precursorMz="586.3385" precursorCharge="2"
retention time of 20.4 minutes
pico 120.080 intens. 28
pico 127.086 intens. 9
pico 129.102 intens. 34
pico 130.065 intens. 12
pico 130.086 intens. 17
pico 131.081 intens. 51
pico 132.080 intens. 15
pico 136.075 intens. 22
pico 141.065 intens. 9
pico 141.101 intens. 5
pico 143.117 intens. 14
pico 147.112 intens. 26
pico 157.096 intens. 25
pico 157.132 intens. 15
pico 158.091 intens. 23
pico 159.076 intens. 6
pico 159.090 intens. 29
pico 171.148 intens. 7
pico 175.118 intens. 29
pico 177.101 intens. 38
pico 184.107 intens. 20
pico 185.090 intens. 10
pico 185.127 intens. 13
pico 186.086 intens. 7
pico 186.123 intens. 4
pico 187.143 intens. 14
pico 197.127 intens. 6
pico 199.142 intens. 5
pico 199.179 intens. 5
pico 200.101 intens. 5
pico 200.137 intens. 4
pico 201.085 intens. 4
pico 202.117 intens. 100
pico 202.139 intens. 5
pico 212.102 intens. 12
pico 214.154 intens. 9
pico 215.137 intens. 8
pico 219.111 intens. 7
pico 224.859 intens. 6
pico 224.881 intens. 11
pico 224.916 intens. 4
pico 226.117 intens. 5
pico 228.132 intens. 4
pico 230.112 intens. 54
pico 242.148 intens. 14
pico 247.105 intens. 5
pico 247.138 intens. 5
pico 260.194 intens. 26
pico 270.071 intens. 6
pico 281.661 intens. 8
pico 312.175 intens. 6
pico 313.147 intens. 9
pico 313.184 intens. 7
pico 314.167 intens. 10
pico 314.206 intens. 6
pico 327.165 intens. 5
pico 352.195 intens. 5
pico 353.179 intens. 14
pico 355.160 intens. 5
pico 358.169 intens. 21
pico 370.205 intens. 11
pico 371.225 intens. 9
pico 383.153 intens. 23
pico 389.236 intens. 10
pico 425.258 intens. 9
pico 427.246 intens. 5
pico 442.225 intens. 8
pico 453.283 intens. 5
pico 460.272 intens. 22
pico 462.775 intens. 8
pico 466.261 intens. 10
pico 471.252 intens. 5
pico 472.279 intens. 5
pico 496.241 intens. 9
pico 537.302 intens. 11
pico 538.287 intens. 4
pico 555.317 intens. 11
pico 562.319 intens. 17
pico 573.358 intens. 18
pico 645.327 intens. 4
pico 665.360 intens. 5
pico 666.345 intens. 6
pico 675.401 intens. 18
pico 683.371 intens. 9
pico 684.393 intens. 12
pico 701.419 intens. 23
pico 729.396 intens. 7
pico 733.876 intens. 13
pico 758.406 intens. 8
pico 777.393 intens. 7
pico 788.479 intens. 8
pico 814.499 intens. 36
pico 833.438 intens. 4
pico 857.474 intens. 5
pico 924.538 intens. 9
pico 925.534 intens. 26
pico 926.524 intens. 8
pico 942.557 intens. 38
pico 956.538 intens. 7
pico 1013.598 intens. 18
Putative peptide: [Carbamidomethyl]-TAQLQLAEIK
Reliability: 0.80
Lower-ranked matches: n/a
Labelled peaks:
* 147.11 = y1
* 260.19 = y2
* 389.24 = y3
* 460.27 = y4
* 573.36 = y5
* 701.42 = y6
* 814.50 = y7
* 942.56 = y8
* 1013.60 = y9
* 159.08 = b1
* 230.11 = b2
* 358.17 = b3
* 471.25 = b4
* 129.10 = y1-18
* 130.09 = y1-17
* 371.23 = y3-18
* 684.39 = y6-17
* 924.54 = y8-18
* 925.53 = y8-17
* 462.78 = y8-18(2+)
* 212.10 = b2-18
* 131.08 = a1
* 202.12 = a2
* 157.13 = internal LA-28
* 185.13 = internal LA
* 200.10 = internal AQ
* 201.09 = internal AE
* 214.15 = internal QL-28
* 242.15 = internal QL
* 313.18 = internal AQL
* 314.17 = internal LAE
* 370.21 = internal QLQ
* 442.23 = internal QLAE

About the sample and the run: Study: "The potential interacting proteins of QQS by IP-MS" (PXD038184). Sample source (organism): Arabidopsis thaliana. The study looks for proteins that interact with QQS during Arabidopsis pollen development. Anther proteins from wild type and from plants overexpressing tagged QQS (35S:QQS-Flag or 35S:QQS-GFP) at flower stages 12-15 were immunoprecipitated with anti-Flag or GFP-Trap beads and analysed by mass spectrometry. The sample: material: anthers; time: flower stage 12-15; extract: immunoprecipitate. enzyme=trypsin. The instrument in this experiment was LTQ; ions were fragmented by HCD.